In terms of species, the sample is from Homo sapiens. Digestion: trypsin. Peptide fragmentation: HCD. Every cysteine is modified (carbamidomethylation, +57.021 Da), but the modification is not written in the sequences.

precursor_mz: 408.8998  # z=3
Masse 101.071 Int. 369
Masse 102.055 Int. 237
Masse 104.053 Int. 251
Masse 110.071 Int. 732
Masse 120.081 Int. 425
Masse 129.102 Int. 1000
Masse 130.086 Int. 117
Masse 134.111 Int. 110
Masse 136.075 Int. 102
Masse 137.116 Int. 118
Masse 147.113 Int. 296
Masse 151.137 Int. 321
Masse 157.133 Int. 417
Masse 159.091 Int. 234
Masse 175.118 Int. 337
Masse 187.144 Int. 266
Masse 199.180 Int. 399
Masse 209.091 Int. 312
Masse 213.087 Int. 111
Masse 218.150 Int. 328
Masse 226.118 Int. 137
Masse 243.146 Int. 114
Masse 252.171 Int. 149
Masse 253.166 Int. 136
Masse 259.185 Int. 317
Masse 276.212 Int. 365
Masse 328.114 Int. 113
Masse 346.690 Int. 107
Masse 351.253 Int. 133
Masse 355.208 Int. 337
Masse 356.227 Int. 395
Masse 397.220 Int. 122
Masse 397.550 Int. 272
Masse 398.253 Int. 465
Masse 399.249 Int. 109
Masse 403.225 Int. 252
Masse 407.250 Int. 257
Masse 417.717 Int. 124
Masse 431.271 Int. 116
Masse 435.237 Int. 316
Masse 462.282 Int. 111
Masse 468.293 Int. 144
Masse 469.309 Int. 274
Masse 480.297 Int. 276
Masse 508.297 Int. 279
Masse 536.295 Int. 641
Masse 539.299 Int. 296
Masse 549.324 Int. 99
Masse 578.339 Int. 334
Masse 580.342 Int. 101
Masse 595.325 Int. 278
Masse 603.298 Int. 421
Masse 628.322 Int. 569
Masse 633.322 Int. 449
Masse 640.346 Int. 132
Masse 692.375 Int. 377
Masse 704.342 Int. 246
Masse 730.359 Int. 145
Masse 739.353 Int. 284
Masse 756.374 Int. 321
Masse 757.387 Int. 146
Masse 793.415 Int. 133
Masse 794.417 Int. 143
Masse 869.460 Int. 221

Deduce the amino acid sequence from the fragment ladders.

Precursor record: m/z 408.8998 | charge 3+ | neutral mass 1223.678 Da.

y series read C-terminus first; origin at water plus a proton (19.018):
y1 147.113: +128.095 = K
y2 218.150: +71.037 = A
y3 355.208: +137.058 = H
y4 468.293: +113.085 = L/I
y5 628.322: +160.029 = C(+57.02)
y6 756.374: +128.052 = Q
y7 869.460: +113.086 = L/I
Delta (MH+ - last y): 355.22 = unidentified residues

The b series is read from the N-terminus and starts from a proton (1.007):
b2 243.146: +242.139 = a gap that fits E + L/I, or K + N (order open)
b3 356.227: +113.081 = L/I
b4 469.309: +113.082 = L/I

Together the steps give (242.139 Da)LLQCLHAK, with each open stretch written as its mass. Mass does not tell L from I, so L stands for either.

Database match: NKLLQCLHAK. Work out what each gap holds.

242.139 = NK (calculated 242.138)
Whole peptide: calculated 1223.681 Da, measured 1223.678.

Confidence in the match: confident
Ion assignments:
m/z 147.113: y1
m/z 218.150: y2
m/z 355.208: y3
m/z 468.293: y4
m/z 628.322: y5
m/z 756.374: y6
m/z 869.460: y7
m/z 435.237: y7²⁺
m/z 243.146: b2
m/z 356.227: b3
m/z 469.309: b4
m/z 129.102: y1-H2O
m/z 130.086: y1-NH3
m/z 739.353: y6-NH3
m/z 226.118: b2-NH3
m/z 580.342: b5-NH3
m/z 403.225: precursor-NH3³⁺
m/z 101.071: Q immonium
m/z 110.071: H immonium